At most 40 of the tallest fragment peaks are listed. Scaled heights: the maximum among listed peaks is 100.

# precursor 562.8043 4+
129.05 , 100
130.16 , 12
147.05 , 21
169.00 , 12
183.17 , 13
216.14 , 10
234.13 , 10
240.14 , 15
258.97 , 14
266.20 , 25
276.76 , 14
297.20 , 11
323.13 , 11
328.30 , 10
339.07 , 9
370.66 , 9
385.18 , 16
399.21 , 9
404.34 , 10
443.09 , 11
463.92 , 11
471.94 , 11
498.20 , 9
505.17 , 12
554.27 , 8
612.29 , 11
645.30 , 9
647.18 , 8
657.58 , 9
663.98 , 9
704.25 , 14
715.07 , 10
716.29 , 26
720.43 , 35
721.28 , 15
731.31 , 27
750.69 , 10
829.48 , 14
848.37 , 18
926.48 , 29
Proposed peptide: AGSVHKPAAPSEEKKPETAVSK - 99%
Modified residues: none
Molecular formula: C97H162N28O33
Calculated mass: 2247.1859 Da
Neutral mass: 2247.188 Da
Residues whose order the peaks leave open: A1-G2, V4-P7, A8-K15, P16-E17, A19-V20
Fragment matches: 147.05 -> y1, 234.13 -> y2, 404.34 -> y4, 505.17 -> y5, 731.31 -> y7, 129.05 -> b2, 216.14 -> b3, 339.07 -> b7(2+), 720.43 -> a8 or y21-18(3+)

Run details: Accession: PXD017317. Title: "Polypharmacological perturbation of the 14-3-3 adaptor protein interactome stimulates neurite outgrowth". Taxon: Rattus norvegicus. Experimental condition: material: cortical neuron lysate; time: 7 days in vitro; extract: GST-14-3-3 epsilon pull-down. Enzyme: trypsin. Measured on Orbitrap Fusion. Expect fragment mass errors of up to 0.5 m/z.